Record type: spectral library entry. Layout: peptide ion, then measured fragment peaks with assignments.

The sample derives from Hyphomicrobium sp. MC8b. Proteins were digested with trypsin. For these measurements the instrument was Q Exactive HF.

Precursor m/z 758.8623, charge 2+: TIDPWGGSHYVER
* (110.071 4) <H immonium>
* (120.586 2)
* (125.071 15)
* (129.102 10)
* (130.065 2)
* (159.091 22) <W immonium>
* (171.149 3)
* (175.119 19) <y1>
* (185.091 11) <int. DP-CO>
* (187.144 73) <a2>
* (189.087 2)
* (213.086 10) <int. DP>
* (213.170 6)
* (215.138 16) <b2>
* (217.082 12)
* (229.118 2) <int. ID>
* (243.134 2)
* (248.159 7)
* (256.144 26) <int. PW-CO>
* (284.105 2)
* (284.138 14) <int. PW>
* (299.060 3)
* (301.128 6) <int. HY>
* (304.162 3) <y2>
* (330.165 12) <b3>
* (354.166 2)
* (359.027 3)
* (403.230 2) <y3>
* (452.718 8) <y8^2>
* (502.204 2)
* (516.286 3)
* (537.241 11) <y9-NH3^2>
* (545.758 16) <y9^2>
* (566.292 7) <y4>
* (585.278 2) <y10-H2O^2>
* (594.281 32) <y10^2>
* (601.255 2)
* (622.274 2) <int. PWGGSH>
* (651.795 2) <y11^2>
* (703.352 9) <y5>
* (790.379 9) <y6>
* (847.398 15) <y7>
* (899.526 4)
* (904.426 100) <y8>
* (1013.446 2)
* (1059.547 8)
* (1090.506 35) <y9>
* (1170.552 3)
* (1187.275 3)
* (1187.556 48) <y10>
* (1216.583 2)
* (1270.603 6)
* (1302.582 9) <y11>
Confidence: 99%

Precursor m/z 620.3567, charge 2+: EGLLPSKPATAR
* (86.097 51) <L/I immonium>
* (102.055 2) <a1>
* (110.071 2)
* (129.102 17)
* (143.117 2) <int. GL-CO>
* (147.112 1)
* (169.060 4) <b2-H2O>
* (171.113 1) <int. GL>
* (175.119 9) <y1>
* (183.112 1)
* (185.091 5) <int. PS>
* (187.071 33) <b2>
* (216.135 3) <int. SK>
* (254.149 8)
* (272.160 9) <a3>
* (282.144 6) <b3-H2O>
* (284.124 2)
* (300.155 28) <b3>
* (305.138 2)
* (313.186 8) <int. PSK>
* (333.176 1)
* (412.221 2)
* (414.239 20) <y8^2>
* (430.228 15)
* (515.294 32) <y5>
* (643.386 3) <y6>
* (653.352 1)
* (730.420 9) <y7>
* (810.449 2) <y8-NH3>
* (827.473 100) <y8>
* (940.557 6) <y9>
Confidence: 99%